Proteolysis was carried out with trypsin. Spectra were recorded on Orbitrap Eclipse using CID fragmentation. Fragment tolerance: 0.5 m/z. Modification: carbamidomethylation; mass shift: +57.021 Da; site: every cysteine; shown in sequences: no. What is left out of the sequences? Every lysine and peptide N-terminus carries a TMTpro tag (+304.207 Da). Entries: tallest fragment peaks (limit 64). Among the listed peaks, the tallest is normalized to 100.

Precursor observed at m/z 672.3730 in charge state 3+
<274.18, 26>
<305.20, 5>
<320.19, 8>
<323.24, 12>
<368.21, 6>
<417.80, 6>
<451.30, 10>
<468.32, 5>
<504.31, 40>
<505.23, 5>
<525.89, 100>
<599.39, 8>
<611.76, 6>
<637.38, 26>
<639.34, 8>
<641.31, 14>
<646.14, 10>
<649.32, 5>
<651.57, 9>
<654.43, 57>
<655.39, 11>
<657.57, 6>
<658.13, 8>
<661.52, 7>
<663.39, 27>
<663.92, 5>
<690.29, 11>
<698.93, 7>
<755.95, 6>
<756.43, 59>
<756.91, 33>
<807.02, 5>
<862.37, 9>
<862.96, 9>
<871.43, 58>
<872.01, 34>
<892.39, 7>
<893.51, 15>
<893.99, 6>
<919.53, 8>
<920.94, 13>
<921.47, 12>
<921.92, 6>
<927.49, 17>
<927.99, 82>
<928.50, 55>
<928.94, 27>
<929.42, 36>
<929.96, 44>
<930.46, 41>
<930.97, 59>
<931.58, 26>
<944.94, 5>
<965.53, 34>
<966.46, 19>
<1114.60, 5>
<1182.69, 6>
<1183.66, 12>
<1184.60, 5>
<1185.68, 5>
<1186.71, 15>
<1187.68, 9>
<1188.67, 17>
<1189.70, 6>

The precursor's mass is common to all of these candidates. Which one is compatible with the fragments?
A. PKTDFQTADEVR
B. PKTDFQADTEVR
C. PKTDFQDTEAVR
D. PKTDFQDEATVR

The answer is B.

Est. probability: 99%
Fragment assignments:
- 274.18: y2
- 417.80: b2++
- 468.32: b3++
- 504.31: y4
- 505.23: y4 isotope
- 525.89: b4++
- 599.39: b5++
- 654.43: b6-H2O++
- 663.39: b6++
- 690.29: y6
- 698.93: b7++
- 756.43: b8++
- 807.02: b9++
- 871.43: b10++
- 920.94: b11++
- 965.53: y8
- 966.46: y8 isotope